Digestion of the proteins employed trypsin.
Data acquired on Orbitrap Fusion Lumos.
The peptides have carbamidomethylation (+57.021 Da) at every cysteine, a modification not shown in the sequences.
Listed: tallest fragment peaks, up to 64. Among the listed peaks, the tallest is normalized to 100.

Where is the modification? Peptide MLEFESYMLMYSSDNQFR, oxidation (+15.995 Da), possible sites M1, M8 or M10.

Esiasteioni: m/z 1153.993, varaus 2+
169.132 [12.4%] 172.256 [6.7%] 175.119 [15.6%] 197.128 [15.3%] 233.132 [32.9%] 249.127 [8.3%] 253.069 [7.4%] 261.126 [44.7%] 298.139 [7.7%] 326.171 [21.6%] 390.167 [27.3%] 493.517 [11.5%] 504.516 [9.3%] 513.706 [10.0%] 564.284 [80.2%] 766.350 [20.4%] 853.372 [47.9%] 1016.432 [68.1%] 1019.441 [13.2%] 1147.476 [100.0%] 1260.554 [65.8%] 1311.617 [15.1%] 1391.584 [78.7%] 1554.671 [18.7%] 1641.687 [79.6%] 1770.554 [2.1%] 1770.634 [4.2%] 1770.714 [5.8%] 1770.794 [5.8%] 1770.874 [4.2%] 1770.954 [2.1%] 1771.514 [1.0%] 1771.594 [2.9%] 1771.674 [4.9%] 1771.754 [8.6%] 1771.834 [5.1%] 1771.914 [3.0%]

Modification site M1, peptide M[Oxidation]LEFESYMLMYSSDNQFR. Looking at b2 at 261.126, y11 at 1391.584 and y13 at 1641.687, the match is with M1, not with M8. On the basis of y9 at 1147.476, y11 at 1391.584 and y13 at 1641.687, the site that fits is M1, not M10.

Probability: 99%
Peaks accounted for: 175.12 y1, 197.13 b2-CH4SO, 233.13 a2, 261.13 b2, 326.17 b3-CH4SO, 390.17 b3, 564.28 y4, 766.35 y6, 853.37 y7, 1016.43 y8, 1147.48 y9, 1260.55 y10, 1391.58 y11, 1554.67 y12, 1641.69 y13, 1770.71 y14